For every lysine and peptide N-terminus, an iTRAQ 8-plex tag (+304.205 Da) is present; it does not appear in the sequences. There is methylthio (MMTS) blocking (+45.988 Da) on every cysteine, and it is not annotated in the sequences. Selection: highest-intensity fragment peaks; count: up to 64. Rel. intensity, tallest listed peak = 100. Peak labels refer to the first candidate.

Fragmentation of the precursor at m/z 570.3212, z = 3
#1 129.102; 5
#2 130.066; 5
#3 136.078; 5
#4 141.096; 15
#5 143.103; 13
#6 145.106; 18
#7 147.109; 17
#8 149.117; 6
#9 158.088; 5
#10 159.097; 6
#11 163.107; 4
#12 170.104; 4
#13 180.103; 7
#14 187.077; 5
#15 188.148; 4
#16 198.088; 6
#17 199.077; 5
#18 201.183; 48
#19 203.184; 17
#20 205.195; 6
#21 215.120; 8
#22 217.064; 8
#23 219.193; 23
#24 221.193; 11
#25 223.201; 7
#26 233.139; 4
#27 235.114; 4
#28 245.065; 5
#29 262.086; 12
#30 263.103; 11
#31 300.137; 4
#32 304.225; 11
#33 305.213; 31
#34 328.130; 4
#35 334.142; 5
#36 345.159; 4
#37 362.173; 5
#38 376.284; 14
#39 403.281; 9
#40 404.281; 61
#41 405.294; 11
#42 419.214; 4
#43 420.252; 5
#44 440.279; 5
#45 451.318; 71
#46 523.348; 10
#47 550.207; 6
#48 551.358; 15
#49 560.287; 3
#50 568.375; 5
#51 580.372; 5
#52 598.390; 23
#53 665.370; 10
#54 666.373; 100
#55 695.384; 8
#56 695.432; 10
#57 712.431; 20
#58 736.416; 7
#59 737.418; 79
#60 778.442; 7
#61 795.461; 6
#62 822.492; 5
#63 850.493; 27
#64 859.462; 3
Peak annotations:
  451.318 y1
  598.390 y2
  712.431 y3
  859.462 y4
  404.281 b1
  551.358 b2
  666.373 b3
  737.418 b4
  850.493 b5
  580.372 y2-H2O
  376.284 a1
  523.348 a2
  262.086 internal M[Oxidation]N
  263.103 internal FD
  334.142 internal FDA
  305.213 tag ion
Sequence: VFDAIM[Oxidation]NFK (confidence 0.99)
PTMs: oxidation on M6 | Mass error: -3.6 ppm | Matched intensity: 55% | Cleavages seen: 8 of 8 | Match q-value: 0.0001 | Protein: Elongation factor 2 (EEF2, P13639)

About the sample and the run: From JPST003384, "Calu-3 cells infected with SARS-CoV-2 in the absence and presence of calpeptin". Sample from Homo sapiens. Conditions of this sample: strain: Calu-3; material: cells. Digested with trypsin. These spectra were measured on TripleTOF 5600.